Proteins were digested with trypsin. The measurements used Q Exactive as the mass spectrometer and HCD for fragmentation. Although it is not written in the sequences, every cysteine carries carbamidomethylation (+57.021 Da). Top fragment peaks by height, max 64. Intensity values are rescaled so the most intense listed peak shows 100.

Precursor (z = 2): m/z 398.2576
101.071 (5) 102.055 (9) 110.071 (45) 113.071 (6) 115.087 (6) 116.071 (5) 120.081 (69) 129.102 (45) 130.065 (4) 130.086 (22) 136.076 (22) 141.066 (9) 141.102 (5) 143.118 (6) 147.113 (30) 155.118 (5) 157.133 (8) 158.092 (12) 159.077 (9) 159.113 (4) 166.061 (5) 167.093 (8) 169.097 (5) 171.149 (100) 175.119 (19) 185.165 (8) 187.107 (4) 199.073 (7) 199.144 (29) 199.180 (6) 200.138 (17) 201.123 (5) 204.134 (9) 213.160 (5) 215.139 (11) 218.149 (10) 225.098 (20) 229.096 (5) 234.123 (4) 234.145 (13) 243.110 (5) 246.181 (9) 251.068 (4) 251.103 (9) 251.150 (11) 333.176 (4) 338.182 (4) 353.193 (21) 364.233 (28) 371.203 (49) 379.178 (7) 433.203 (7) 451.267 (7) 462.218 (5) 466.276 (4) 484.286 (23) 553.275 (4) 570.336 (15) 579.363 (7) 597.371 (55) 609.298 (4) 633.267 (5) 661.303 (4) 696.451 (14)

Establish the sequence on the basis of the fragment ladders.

In neutral form, the 2+ precursor at m/z 398.2576 has a mass of 794.501 Da.

y fragments, read from the C-terminus, starting with one water and one proton (19.018):
y1 147.113: +128.095 = K
y2 234.145: +87.032 = S
y3 371.203: +137.058 = H
y4 484.286: +113.083 = L/I
y5 597.371: +113.085 = L/I
Delta mass, final y ion to intact peptide (MH+): 198.14 = a gap consistent with V + V

That gives [198.14 Da]LLHSK; these steps do not settle the rest. I and L are not distinguished.

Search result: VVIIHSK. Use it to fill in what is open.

The gap of 198.14 is VV, calculated 198.137.
The whole peptide comes to 794.501 Da, against 794.501 measured.

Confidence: very strong, 99%
Peak identities: 147.11 = y1; 234.15 = y2; 371.20 = y3; 484.29 = y4; 597.37 = y5; 199.14 = b2; 129.10 = y1-H2O; 130.09 = y1-NH3; 353.19 = y3-H2O; 466.28 = y4-H2O; 579.36 = y5-H2O; 171.15 = a2; 185.17 = internal-VI-CO; 213.16 = internal-VI; 225.10 = internal-HS; 251.15 = internal-IH; 338.18 = internal-IHS; 364.23 = internal-IIH; 451.27 = internal-IIHS; 110.07 = imm(H)